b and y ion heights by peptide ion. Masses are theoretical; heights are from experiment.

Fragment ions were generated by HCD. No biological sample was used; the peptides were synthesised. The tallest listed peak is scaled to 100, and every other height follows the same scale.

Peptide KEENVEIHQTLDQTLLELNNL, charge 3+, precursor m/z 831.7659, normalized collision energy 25
132.102, 5 (y1)
246.145, 29 (y2)
360.188, 23 (y3)
473.272, 13 (y4)
490.246, 2 (b8^2)
554.275, 5 (b9^2)
600.299, 2 (b5)
602.314, 9 (y5)
604.799, 4 (b10^2)
661.341, 5 (b11^2)
715.398, 4 (y6)
718.854, 10 (b12^2)
729.341, 4 (b6)
782.884, 14 (b13^2)
826.436, 40 (y14^2)
828.483, 2 (y7)
833.408, 36 (b14^2)
842.425, 5 (b7)
889.950, 82 (b15^2)
946.492, 86 (b16^2)
947.499, 15 (y16^2)
979.484, 3 (b8)
997.034, 4 (y17^2)
1011.013, 100 (b17^2)
1054.055, 4 (y18^2)
1067.555, 38 (b18^2)
1124.576, 25 (b19^2)

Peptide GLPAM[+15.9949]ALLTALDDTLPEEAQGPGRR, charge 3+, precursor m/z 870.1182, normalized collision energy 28
171.113, 1 (b2)
175.119, 1 (y1)
268.166, 2 (b3)
339.203, 1 (b4)
371.209, 1 (y7^2)
486.238, 1 (b5)
557.275, 1 (b6)
655.844, 1 (y12^2)
670.359, 1 (b7)
713.358, 2 (y13^2)
741.411, 1 (y7)
770.871, 1 (y14^2)
783.443, 1 (b8)
827.413, 1 (y15^2)
862.932, 1 (y16^2)
870.454, 100 (y8)
913.456, 3 (y17^2)
969.998, 3 (y18^2)
1026.540, 2 (y19^2)
1062.058, 3 (y20^2)
1135.576, 2 (y21^2)
1171.094, 2 (y22^2)
1183.639, 1 (b12)

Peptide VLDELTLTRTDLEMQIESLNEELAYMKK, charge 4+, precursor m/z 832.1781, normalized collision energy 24
147.113, 2 (y1)
213.160, 37 (b2)
275.208, 2 (y2)
328.187, 10 (b3)
406.248, 2 (y3)
457.229, 10 (b4)
569.312, 2 (y4)
570.313, 5 (b5)
609.639, 3 (y15^3)
640.349, 3 (y5)
663.342, 3 (y11^2)
671.361, 2 (b6)
685.880, 2 (b12^2)
727.863, 5 (y12^2)
750.401, 2 (b13^2)
784.405, 4 (y13^2)
814.407, 5 (y20^3)
848.089, 7 (y21^3)
848.435, 18 (y14^2)
879.951, 3 (b15^2)
882.475, 2 (y7)
885.784, 14 (y22^3)
913.955, 4 (y15^2)
919.466, 31 (y23^3)
957.161, 18 (y24^3)
1000.175, 12 (y25^3)
1011.518, 2 (y8)
1035.018, 3 (y17^2)
1038.518, 100 (y26^3)
1060.533, 2 (b27^3)
1076.212, 25 (y27^3)
1092.532, 2 (y18^2)
1125.561, 4 (y9)
1143.056, 2 (y19^2)
1257.668, 2 (b11)
1325.677, 5 (y11)
1454.720, 4 (y12)

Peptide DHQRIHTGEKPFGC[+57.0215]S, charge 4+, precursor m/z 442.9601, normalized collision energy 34
106.050, 100 (y1)
127.050, 3 (b2^2)
253.093, 57 (b2)
263.137, 3 (b6^3)
266.081, 6 (y2)
269.130, 8 (b4^2)
296.819, 2 (b7^3)
325.672, 5 (b5^2)
358.841, 5 (b9^3)
381.152, 4 (b3)
394.202, 47 (b6^2)
401.539, 6 (b10^3)
433.890, 9 (b11^3)
444.725, 12 (b7^2)
473.236, 19 (b8^2)
482.913, 10 (b12^3)
501.920, 45 (b13^3)
506.249, 4 (y13^3)
537.253, 18 (b4)
537.757, 62 (b9^2)
601.805, 33 (b10^2)
650.331, 18 (b11^2)
650.337, 18 (b5)
694.841, 3 (y12^2)
787.396, 14 (b6)
1074.508, 7 (b9)

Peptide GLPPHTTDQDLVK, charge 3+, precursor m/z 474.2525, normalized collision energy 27
147.113, 6 (y1)
171.113, 8 (b2)
246.181, 2 (y2)
359.265, 3 (y3)
409.716, 1 (y7^2)
460.240, 1 (y8^2)
474.233, 2 (b9^2)
474.292, 3 (y4)
528.770, 12 (y9^2)
577.296, 11 (y10^2)
602.351, 3 (y5)
625.822, 100 (y11^2)
717.378, 2 (y6)
818.425, 1 (y7)
919.473, 2 (y8)
1056.532, 2 (y9)
1153.585, 1 (y10)

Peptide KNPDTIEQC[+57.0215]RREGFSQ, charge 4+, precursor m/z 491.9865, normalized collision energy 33
147.076, 100 (y1)
234.108, 9 (y2)
243.145, 21 (b2)
340.198, 3 (b3)
438.198, 2 (y4)
455.225, 19 (b4)
520.241, 5 (y8^2)
556.273, 32 (b5)
577.946, 15 (b14^3)
584.270, 9 (y9^2)
606.957, 21 (b15^3)
648.791, 52 (y10^2)
705.333, 12 (y11^2)
723.342, 4 (y6)
755.857, 5 (y12^2)

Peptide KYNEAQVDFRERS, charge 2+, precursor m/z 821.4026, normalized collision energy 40
262.151, 78 (y2)
292.166, 31 (b2)
391.194, 33 (y3)
406.208, 27 (b3)
518.762, 11 (y8^2)
535.251, 19 (b4)
547.295, 100 (y4)
554.281, 49 (y9^2)
606.288, 25 (b5)
675.823, 30 (y11^2)
694.363, 89 (y5)
734.347, 14 (b6)
757.355, 32 (y12^2)
768.881, 31 (b12^2)
809.390, 10 (y6)
833.415, 15 (b7)
948.442, 52 (b8)
1107.554, 13 (y9)

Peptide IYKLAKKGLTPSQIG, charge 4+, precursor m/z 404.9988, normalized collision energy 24
189.123, 25 (y2)
277.155, 16 (b2)
367.221, 2 (y11^3)
405.250, 62 (b3)
434.271, 80 (b12^3)
476.957, 78 (b13^3)
558.861, 43 (b10^2)
589.371, 7 (b5)
607.387, 8 (b11^2)
650.903, 100 (b12^2)
714.932, 48 (b13^2)
902.582, 3 (b8)

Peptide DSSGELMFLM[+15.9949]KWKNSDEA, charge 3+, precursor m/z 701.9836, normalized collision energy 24
203.066, 48 (b2)
290.098, 5 (b3)
476.162, 9 (b5)
489.238, 9 (y8^2)
589.246, 9 (b6)
619.298, 8 (y10^2)
758.352, 37 (y12^2)
814.894, 52 (y13^2)
842.397, 8 (b14^2)
879.415, 21 (y14^2)
907.926, 74 (y15^2)
943.427, 18 (b16^2)
951.442, 100 (y16^2)
1007.948, 10 (b17^2)

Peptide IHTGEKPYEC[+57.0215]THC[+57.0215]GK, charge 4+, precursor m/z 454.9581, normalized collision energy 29
147.113, 13 (y1)
204.134, 11 (y2)
251.116, 4 (y4^2)
251.150, 73 (b2)
301.639, 3 (y5^2)
352.198, 8 (b3)
364.165, 28 (y3)
381.655, 9 (y6^2)
384.492, 66 (y9^3)
409.219, 4 (b4)
427.190, 47 (y10^3)
470.204, 3 (y11^3)
489.211, 12 (y12^3)
501.224, 18 (y4)
522.894, 78 (y13^3)
527.708, 27 (y8^2)
538.262, 16 (b5)
557.573, 10 (b14^3)
568.580, 44 (y14^3)
576.234, 100 (y9^2)
602.271, 15 (y5)
640.282, 10 (y10^2)
666.357, 4 (b6)
704.803, 5 (y11^2)
733.314, 17 (y12^2)
762.302, 17 (y6)
783.837, 7 (y13^2)
891.345, 16 (y7)
1054.408, 10 (y8)
1151.461, 10 (y9)

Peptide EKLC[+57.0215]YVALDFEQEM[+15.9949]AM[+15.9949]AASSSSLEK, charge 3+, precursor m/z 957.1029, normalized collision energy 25
147.113, 19 (y1)
258.145, 9 (b2)
276.155, 24 (y2)
371.229, 8 (b3)
389.239, 13 (y3)
476.271, 16 (y4)
513.742, 7 (y10^2)
531.260, 14 (b4)
549.261, 6 (y11^2)
563.304, 17 (y5)
622.779, 25 (y12^2)
650.336, 38 (y6)
684.829, 6 (b11^2)
687.300, 16 (y13^2)
694.323, 12 (b5)
737.368, 100 (y7)
748.858, 9 (b12^2)
751.329, 21 (y14^2)
793.391, 36 (b6)
808.405, 99 (y8)
813.379, 20 (b13^2)
815.850, 13 (y15^2)
864.428, 23 (b7)
879.442, 99 (y9)
886.897, 19 (b14^2)
889.385, 17 (y16^2)
922.416, 13 (b15^2)
946.898, 22 (y17^2)
977.512, 43 (b8)
995.933, 11 (b16^2)
1003.440, 11 (y18^2)
1026.477, 60 (y10)
1031.452, 6 (b17^2)
1038.959, 21 (y19^2)
1066.970, 8 (b18^2)
1088.493, 9 (y20^2)
1092.539, 30 (b9)
1097.514, 66 (y11)
1110.487, 9 (b19^2)
1239.608, 14 (b10)
1244.550, 47 (y12)
1306.582, 4 (y23^2)
1368.650, 27 (b11)
1370.629, 5 (y24^2)
1373.592, 28 (y13)
1496.709, 11 (b12)
1501.651, 10 (y14)
1625.752, 9 (b13)
1630.693, 4 (y15)

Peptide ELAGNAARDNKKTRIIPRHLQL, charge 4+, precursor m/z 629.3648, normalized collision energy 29
132.102, 5 (y1)
243.134, 9 (b2)
260.160, 1 (y2)
314.171, 1 (b3)
539.674, 9 (y13^3)
653.729, 7 (y16^3)
677.408, 13 (y17^3)
687.938, 4 (y11^2)
715.422, 9 (y18^3)
734.429, 40 (y19^3)
752.433, 11 (b20^3)
758.108, 100 (y20^3)
795.803, 5 (y21^3)

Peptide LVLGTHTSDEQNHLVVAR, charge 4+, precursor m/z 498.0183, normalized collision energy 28
175.119, 2 (y1)
213.160, 16 (b2)
345.224, 2 (y3)
347.722, 1 (y6^2)
444.293, 5 (y4)
502.587, 8 (y13^3)
536.269, 3 (y14^3)
555.276, 17 (y15^3)
557.377, 5 (y5)
581.972, 2 (b16^3)
590.807, 2 (y10^2)
592.971, 100 (y16^3)
625.994, 19 (y17^3)
634.323, 5 (y11^2)
684.847, 11 (y12^2)
753.376, 3 (y13^2)
832.411, 2 (y15^2)